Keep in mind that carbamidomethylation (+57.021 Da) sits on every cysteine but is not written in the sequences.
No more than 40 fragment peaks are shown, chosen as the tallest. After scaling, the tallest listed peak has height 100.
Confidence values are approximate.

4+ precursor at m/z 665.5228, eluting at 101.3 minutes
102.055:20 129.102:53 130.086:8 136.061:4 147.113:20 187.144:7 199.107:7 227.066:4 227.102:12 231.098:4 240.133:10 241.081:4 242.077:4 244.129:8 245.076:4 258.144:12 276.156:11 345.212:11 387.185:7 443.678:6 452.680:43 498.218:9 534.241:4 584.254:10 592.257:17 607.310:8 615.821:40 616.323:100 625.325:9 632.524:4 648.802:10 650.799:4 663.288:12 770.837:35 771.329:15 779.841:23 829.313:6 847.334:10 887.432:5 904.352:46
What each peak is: [(147.113, "y1 +K"), (276.156, "y2 +E"), (534.241, "y4 +EE"), (663.288, "y5 +E"), (387.185, "b3 +EEK"), (847.334, "b7"), (779.841, "b13^2"), (129.102, "y1-H2O"), (130.086, "y1-NH3"), (258.144, "y2-H2O"), (904.352, "y8-H3PO4"), (452.680, "y8-H3PO4^2"), (241.081, "b2-H2O"), (498.218, "b4-H2O"), (592.257, "b10-H2O^2"), (648.802, "b11-H2O^2"), (770.837, "b13-H2O^2"), (771.329, "b13-NH3^2"), (102.055, "a1"), (231.098, "a2"), (199.107, "int PE-CO"), (227.066, "int ED-H2O"), (227.102, "int PE"), (244.129, "int DK"), (245.076, "int ED"), (584.254, "int PEIED")]
Top candidate: EEKESEDKPEIEDVGS[+79.9663]DEEEEK (confidence 90%)
Mods: phosphorylation on S16
Calculated monoisotopic mass: 2658.0593 Da
Precursor mass error: +1.0 ppm
Intensity explained: 65%
Precursor neutral mass: 2658.062 Da
Residues the ladder does not order: E1-K3, E4-D7, K8-D13, V14-D17

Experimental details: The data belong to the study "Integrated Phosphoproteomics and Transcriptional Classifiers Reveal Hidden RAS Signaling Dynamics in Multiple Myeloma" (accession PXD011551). The sample derives from Homo sapiens. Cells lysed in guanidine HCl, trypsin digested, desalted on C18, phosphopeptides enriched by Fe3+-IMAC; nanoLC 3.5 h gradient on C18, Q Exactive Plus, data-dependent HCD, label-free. Peptides were produced with trypsin as the protease. The measurements used Q Exactive Plus as the mass spectrometer and HCD for fragmentation.